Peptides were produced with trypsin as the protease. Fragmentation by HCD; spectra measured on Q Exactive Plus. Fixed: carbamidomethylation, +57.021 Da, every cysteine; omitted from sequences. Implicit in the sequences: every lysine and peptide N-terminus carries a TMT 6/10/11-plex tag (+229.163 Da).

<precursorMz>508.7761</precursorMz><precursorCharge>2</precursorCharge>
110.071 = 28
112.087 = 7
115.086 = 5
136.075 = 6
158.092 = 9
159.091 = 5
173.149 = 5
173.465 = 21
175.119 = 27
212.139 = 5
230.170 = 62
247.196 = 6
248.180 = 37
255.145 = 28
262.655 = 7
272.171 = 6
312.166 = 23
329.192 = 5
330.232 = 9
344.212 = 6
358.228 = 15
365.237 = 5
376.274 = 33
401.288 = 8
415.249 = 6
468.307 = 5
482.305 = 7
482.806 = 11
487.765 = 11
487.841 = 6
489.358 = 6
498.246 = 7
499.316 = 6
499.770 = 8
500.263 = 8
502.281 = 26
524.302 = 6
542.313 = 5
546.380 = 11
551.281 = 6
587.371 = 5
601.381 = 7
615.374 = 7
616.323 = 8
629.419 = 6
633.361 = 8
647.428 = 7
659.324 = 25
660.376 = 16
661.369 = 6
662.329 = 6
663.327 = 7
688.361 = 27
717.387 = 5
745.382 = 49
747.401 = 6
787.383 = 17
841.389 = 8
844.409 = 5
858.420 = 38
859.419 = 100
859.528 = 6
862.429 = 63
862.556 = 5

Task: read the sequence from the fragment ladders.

Given a precursor m/z of 508.7761 and a charge of 2+, the neutral mass equals 1015.538 Da.

From a start of water plus a proton (19.018), the y ions read from the C-terminal end:
y1 175.119: +156.101 = R
y2 272.171: +97.052 = P
y3 329.192: +57.021 = G
y ion 659.324: +330.132 = unidentified residues
Delta mass, final y ion to intact peptide (MH+): 357.22 = Q with the terminal +229.16

Beginning at a proton (1.007), read the b ions from the N-terminus:
b1 358.228: +357.221 = Q with the terminal +229.16
b2 415.249: +57.021 = G
b3 502.281: +87.032 = S
b4 688.361: +186.080 = W
b5 745.382: +57.021 = G
Step from the last b ion to MH+ less water: 253.15 = a gap that fits P + R (order open)

QGSWGPR is the matched peptide, and its calculated mass is 1015.540 Da.

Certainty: 99%
Assigned peaks: {"112.087": "immonium R-NH3", "158.092": "y1-NH3", "159.091": "immonium W", "175.119": "y1", "230.170": "intact tag", "255.145": "y2-NH3", "272.171": "y2", "312.166": "y3-NH3", "329.192": "y3", "330.232": "a1", "358.228": "b1", "415.249": "b2", "498.246": "y4-NH3", "499.770": "precursor-H2O²⁺", "500.263": "precursor-NH3²⁺", "502.281": "b3", "659.324": "y6", "688.361": "b4", "717.387": "a5", "745.382": "b5"}